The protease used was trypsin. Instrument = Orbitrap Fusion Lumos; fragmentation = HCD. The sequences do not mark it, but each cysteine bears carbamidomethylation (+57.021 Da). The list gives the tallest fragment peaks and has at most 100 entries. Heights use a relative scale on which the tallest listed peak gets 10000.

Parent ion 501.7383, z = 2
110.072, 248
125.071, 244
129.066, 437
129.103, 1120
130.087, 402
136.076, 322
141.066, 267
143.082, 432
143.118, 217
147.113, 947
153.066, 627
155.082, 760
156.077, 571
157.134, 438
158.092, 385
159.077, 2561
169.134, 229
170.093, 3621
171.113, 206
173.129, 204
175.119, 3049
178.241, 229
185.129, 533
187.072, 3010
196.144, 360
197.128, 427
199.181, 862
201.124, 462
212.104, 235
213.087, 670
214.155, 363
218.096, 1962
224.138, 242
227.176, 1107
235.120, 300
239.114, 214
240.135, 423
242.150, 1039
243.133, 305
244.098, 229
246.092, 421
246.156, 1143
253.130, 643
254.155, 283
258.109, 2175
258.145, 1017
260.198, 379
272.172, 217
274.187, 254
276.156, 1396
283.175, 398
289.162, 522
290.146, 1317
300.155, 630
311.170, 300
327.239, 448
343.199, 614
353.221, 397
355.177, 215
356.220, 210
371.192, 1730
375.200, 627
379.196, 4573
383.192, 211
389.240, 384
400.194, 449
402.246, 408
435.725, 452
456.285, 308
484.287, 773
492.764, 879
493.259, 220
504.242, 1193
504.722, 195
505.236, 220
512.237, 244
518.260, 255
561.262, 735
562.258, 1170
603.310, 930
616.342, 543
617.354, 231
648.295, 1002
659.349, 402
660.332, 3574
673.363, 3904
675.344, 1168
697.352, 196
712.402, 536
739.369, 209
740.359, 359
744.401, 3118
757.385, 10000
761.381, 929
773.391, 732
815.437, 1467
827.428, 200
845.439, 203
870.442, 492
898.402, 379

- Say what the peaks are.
  y1-NH3 (158.092); y1 (175.119); a2 (218.096); b2 (246.092); y2 (246.156); y3 (375.200); y7^2 (379.196); int. PGVE (383.192); y4 (504.242); int. PGVEE (512.237); y5 (603.310); y6 (660.332); y7-H2O (739.369); y7-NH3 (740.359); y7 (757.385)

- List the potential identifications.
  NMPGVEEAR
Certainty: 99%
Next best: none
Apparently also in the isolation window: DAAAGDVQVR, charge 2, m/z 501.25; its peaks: b2 (187.072); b3 (258.109); y2 (274.187); y3 (402.246); y5 (616.342); y6 (673.363); y7 (744.401); y8 (815.437)